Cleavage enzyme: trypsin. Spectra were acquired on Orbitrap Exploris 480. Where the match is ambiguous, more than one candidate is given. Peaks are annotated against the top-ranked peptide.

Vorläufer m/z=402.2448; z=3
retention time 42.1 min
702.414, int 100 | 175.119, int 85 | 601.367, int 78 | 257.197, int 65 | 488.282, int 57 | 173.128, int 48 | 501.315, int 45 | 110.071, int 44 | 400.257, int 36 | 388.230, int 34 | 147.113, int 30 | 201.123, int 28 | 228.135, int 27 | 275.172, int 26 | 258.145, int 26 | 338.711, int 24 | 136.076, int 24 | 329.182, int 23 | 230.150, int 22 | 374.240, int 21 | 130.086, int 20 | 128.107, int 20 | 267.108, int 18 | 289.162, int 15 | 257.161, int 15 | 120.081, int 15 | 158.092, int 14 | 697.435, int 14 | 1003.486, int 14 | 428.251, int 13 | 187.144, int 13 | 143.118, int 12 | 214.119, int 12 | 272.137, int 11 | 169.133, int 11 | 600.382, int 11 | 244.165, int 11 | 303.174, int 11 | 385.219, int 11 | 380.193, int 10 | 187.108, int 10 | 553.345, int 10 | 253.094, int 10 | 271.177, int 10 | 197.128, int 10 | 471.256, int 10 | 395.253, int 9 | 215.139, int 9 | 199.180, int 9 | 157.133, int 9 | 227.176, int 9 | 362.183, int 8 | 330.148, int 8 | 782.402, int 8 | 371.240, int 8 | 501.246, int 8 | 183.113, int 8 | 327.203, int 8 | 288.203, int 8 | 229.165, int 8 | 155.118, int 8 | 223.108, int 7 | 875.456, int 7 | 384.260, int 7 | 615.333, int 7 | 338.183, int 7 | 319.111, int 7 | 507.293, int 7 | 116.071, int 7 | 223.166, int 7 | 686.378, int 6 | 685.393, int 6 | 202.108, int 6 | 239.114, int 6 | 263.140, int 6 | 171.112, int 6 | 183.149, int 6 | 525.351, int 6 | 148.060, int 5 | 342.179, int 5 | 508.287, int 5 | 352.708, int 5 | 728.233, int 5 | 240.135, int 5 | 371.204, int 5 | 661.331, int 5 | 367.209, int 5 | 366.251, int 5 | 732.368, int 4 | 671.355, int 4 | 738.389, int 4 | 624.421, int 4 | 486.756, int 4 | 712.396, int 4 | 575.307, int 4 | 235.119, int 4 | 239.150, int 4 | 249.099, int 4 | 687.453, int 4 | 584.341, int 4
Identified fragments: 110.071 is immonium H; 158.092 is y1-NH3; 175.119 is y1; 214.119 is internal VGG; 239.114 is a2; 249.099 is b2-H2O; 267.108 is b2; 272.137 is y3-NH3; 289.162 is y3; 303.174 is b5++; 327.203 is internal IVGG; 352.708 is b6++; 362.183 is b3-H2O; 371.204 is y4-NH3; 380.193 is b3; 388.230 is y4; 501.315 is y5; 507.293 is b10-NH3++; 508.287 is b4; 600.382 is y6; 697.435 is y7
Suggested sequence: HEIKPVIVGGR - very high
Mods: none
Formula: C54H93N17O14
Precursor error: +3.1 ppm
Backbone bonds with an ion: 8 of 10
Peptide ends: one end was not made by the enzyme
Stretches of unproven order: H1-E2